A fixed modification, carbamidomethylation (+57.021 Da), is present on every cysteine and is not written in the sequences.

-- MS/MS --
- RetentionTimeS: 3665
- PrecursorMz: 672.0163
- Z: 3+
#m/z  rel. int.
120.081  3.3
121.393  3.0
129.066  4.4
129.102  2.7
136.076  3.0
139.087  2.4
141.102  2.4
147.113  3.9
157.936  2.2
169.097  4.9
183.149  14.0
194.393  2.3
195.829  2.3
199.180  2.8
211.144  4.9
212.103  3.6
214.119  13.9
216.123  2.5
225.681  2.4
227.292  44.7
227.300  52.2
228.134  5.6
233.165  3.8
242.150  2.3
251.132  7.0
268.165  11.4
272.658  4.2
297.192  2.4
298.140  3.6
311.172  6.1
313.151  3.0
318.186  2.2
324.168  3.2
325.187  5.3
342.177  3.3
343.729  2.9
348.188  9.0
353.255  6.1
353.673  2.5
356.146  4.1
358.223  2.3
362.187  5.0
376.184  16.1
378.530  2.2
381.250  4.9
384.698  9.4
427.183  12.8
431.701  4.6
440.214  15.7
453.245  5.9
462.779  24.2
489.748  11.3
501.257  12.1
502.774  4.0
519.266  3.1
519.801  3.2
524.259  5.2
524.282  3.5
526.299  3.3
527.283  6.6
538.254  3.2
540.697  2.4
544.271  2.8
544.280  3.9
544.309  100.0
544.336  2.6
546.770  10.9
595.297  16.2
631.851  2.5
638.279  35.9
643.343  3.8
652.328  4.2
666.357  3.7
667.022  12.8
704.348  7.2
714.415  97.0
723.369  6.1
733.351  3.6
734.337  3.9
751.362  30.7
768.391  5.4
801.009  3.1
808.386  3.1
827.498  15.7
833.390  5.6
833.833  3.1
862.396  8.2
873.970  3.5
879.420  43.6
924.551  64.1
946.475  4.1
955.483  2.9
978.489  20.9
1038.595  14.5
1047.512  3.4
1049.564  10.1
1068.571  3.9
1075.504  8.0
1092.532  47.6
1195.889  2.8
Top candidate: STGLNAVPSQILEGQW[+15.9949]AAR (uncertain)
Precursor neutral mass: 2013.027 Da
Identified fragments: 519.27 = y4; 324.17 = y5++; 704.35 = y6; 833.39 = y7; 946.48 = y8; 544.27 = b6; 643.34 = b7; 955.48 = b10; 1068.57 = b11; 501.26 = y4-H2O; 723.37 = b8-NH3

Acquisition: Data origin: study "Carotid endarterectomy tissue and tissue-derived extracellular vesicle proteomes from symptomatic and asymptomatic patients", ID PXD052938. Sampled organism(s): Homo sapiens. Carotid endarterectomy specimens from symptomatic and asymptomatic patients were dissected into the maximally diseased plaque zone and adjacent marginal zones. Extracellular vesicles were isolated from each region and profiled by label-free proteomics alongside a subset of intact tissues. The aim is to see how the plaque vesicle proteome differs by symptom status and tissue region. Proteins were proteolysed with trypsin. MS instrument: Orbitrap Exploris 480 | fragmentation: HCD.